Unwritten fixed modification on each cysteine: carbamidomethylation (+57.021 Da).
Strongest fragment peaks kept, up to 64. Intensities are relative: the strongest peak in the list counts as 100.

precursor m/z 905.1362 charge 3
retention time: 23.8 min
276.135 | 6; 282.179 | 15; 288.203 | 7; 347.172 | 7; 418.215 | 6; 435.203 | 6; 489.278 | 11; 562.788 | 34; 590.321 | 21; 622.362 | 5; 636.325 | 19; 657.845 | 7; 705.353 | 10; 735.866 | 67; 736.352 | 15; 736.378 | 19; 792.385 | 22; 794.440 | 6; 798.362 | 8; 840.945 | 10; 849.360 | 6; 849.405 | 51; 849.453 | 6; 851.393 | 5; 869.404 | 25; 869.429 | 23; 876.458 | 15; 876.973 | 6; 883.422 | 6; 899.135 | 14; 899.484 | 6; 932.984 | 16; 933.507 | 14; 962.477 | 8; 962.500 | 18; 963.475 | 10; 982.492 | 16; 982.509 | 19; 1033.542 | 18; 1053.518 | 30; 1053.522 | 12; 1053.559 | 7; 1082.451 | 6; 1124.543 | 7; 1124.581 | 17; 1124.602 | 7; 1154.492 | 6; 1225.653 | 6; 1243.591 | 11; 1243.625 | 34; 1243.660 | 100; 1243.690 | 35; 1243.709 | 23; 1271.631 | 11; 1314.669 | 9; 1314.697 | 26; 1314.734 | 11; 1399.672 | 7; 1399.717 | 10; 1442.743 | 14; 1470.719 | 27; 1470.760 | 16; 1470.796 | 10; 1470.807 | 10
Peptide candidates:
  VPGGSGGGSAAALAAFQAPLAIGSDTGGSIR	almost certain, 98%
PTMs: none
Elemental formula: C116H189N35O40
Intensity explained: 47%
Cleavages seen: 16 of 30
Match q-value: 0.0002
Interpreted peaks:
m/z 276.135: FQ internal
m/z 282.179: APL internal
m/z 288.203: y2
m/z 347.172: AFQ internal
m/z 489.278: y5
m/z 590.321: y6
m/z 657.845: y14^2
m/z 705.353: y7
m/z 792.385: y8
m/z 798.362: b11
m/z 849.405: y9
m/z 851.393: b12-H2O
m/z 869.404: b12
m/z 899.135: precursor-H2O^3
m/z 962.500: y10
m/z 982.492: b13
m/z 1033.542: y11
m/z 1053.522: b14
m/z 1124.581: b15
m/z 1225.653: y13-H2O
m/z 1243.660: y13
m/z 1271.631: b16
m/z 1314.697: y14
m/z 1399.717: b17
m/z 1442.743: y15
m/z 1470.719: b18

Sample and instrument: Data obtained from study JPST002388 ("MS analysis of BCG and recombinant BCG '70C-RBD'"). The study checks expression of a recombinant fusion protein (MPB70 C-terminal region with the SARS-CoV-2 spike receptor-binding domain) in Mycobacterium bovis BCG. Culture filtrate and cell lysate of parental BCG and recombinant BCG 70C-RBD were separated by SDS-PAGE, and bands near 40 and 60 kDa were analysed by LC-MS/MS. Conditions of this sample: organism: Mycobacterium bovis BCG; medium: Sauton medium; extract: SDS-PAGE gel band, in-gel trypsin digest. Enzymatic digestion was performed using trypsin. Spectra were acquired on TripleTOF 5600.